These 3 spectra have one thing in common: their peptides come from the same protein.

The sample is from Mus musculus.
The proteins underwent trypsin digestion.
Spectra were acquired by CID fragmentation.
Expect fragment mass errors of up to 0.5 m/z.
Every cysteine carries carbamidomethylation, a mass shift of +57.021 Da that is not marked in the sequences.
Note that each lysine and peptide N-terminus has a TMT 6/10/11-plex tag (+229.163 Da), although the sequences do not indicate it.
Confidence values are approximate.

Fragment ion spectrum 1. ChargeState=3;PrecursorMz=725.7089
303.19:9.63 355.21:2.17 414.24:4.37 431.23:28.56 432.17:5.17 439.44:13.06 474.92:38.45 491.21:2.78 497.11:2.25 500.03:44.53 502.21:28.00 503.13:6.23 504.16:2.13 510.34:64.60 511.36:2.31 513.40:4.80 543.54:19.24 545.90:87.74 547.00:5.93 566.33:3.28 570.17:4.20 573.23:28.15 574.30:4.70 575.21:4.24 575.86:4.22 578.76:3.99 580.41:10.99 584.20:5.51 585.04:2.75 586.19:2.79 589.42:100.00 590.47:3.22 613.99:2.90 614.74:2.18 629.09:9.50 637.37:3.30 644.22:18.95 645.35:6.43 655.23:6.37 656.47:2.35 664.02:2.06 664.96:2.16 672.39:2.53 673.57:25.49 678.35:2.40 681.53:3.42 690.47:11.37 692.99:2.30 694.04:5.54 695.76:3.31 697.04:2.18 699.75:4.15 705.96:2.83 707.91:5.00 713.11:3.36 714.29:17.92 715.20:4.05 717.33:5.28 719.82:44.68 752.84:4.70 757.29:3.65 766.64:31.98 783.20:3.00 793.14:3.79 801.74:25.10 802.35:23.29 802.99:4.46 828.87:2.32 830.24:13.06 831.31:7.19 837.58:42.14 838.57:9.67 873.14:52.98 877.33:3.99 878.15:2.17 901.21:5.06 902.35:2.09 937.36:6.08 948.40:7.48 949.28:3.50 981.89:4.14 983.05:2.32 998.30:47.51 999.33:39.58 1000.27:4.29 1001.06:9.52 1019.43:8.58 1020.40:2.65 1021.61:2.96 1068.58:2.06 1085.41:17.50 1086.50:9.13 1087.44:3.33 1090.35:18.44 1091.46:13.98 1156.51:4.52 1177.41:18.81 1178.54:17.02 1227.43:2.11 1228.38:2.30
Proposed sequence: DLGAQYAAASPAWAAAQQR [confident, 99%]
Interpreted peaks:
303.19: y2
431.23: y3
432.17: y3 isotope
474.92: b7 2+
500.03: y9 2+
502.21: y4
503.13: y4 isotope
510.34: b8 2+
543.54: y10 2+
545.90: b9 2+
573.23: y5
574.30: y5 isotope
578.76: y11 2+
580.41: b10-H2O 2+
586.19: b4
589.42: b10 2+
644.22: y6
645.35: y6 isotope
673.57: b12 2+
714.29: b5
715.20: b5 isotope
719.82: precursor-H2O 3+
766.64: b13 2+
801.74: b14 2+
830.24: y7
831.31: y7 isotope
837.58: b15 2+
873.14: b16 2+
877.33: b6
878.15: b6 isotope
901.21: y8
902.35: y8 isotope
948.40: b7
949.28: b7 isotope
998.30: y9
1001.06: b18 2+
1019.43: b8
1020.40: b8 isotope
1085.41: y10
1086.50: y10 isotope
1090.35: b9
1091.46: b9 isotope
1156.51: y11
1177.41: b10
1178.54: b10 isotope
1227.43: y12

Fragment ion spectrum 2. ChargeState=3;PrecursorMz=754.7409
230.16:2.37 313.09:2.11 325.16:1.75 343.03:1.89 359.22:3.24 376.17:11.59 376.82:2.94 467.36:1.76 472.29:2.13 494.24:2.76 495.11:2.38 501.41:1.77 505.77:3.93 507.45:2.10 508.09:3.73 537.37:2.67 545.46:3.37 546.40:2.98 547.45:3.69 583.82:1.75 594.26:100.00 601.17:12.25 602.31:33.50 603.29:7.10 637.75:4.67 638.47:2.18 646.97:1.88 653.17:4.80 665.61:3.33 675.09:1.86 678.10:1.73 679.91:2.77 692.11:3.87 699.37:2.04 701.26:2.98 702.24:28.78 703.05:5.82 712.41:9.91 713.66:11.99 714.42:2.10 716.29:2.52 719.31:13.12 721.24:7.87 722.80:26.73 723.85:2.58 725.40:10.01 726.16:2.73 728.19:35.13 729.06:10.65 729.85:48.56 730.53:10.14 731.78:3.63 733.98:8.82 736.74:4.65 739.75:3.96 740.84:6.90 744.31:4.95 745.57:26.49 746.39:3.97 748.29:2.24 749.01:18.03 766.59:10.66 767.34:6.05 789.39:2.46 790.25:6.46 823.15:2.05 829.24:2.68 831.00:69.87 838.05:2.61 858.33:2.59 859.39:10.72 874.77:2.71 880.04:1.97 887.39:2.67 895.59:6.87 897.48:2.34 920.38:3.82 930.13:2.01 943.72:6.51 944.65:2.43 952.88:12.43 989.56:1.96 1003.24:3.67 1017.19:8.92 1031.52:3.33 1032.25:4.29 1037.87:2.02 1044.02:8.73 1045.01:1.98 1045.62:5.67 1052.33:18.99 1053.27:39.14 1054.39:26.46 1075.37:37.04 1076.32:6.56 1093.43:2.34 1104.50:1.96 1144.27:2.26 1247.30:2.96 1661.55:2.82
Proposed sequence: ELEGKGDSEEQPEK [confident, 99%]
Interpreted peaks:
376.17: y1
472.29: b2
594.26: b7 2+
601.17: b3
602.31: y3
603.29: y3 isotope
637.75: b8 2+
702.24: b9 2+
712.41: y4-H2O
730.53: y4
749.01: precursor-H2O 3+
766.59: b10 2+
831.00: b11 2+
859.39: y5
952.88: y13 2+
1075.37: y7
1076.32: y7 isotope

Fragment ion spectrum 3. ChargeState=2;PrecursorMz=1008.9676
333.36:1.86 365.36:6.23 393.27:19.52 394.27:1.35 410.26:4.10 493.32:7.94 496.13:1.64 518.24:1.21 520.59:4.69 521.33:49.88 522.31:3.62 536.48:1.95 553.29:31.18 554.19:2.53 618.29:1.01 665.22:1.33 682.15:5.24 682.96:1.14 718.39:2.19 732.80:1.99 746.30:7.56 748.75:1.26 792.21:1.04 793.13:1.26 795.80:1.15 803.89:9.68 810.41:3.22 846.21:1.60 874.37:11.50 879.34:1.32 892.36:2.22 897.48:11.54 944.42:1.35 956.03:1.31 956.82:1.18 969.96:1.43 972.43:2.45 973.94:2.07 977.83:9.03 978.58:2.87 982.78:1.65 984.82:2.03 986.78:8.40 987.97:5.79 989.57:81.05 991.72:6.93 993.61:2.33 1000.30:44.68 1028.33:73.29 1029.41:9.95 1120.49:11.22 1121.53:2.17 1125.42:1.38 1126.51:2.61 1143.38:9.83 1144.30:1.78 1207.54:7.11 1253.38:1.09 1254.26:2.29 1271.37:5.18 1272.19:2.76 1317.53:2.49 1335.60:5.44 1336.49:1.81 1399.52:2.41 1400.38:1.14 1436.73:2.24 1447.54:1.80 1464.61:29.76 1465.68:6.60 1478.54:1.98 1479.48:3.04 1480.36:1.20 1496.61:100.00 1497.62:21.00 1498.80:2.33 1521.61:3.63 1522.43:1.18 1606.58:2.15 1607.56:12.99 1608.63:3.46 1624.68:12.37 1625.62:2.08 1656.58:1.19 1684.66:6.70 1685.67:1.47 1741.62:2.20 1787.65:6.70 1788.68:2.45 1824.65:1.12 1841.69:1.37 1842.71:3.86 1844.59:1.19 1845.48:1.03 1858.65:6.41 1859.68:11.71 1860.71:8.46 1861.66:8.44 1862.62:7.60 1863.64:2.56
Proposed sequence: YQPQQDMSQEGYGTR [confident, 99%]
Interpreted peaks:
365.36: a1
393.27: b1
394.27: b1 isotope
493.32: a2
521.33: b2
522.31: b2 isotope
553.29: y5
554.19: y5 isotope
682.15: y6
682.96: y6 isotope
718.39: a4
746.30: b4
803.89: y14-H2O 2+
810.41: y7
874.37: b5
897.48: y8
972.43: b6-NH3
989.57: b6
1000.30: precursor-H2O 2+
1028.33: y9
1029.41: y9 isotope
1120.49: b7
1121.53: b7 isotope
1126.51: y10-NH3
1143.38: y10
1144.30: y10 isotope
1207.54: b8
1271.37: y11
1272.19: y11 isotope
1317.53: b9-H2O
1335.60: b9
1336.49: b9 isotope
1399.52: y12
1400.38: y12 isotope
1436.73: a10
1464.61: b10
1465.68: b10 isotope
1479.48: y13-NH3
1480.36: y13-NH3 isotope
1496.61: y13
1497.62: y13 isotope
1521.61: b11
1522.43: b11 isotope
1606.58: y14-H2O
1607.56: y14-NH3
1608.63: y14-NH3 isotope
1624.68: y14
1625.62: y14 isotope
1684.66: b12
1685.67: b12 isotope
1741.62: b13
1842.71: b14

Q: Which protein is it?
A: AT-rich interactive domain-containing protein 1B (Arid1b, E9Q4N7).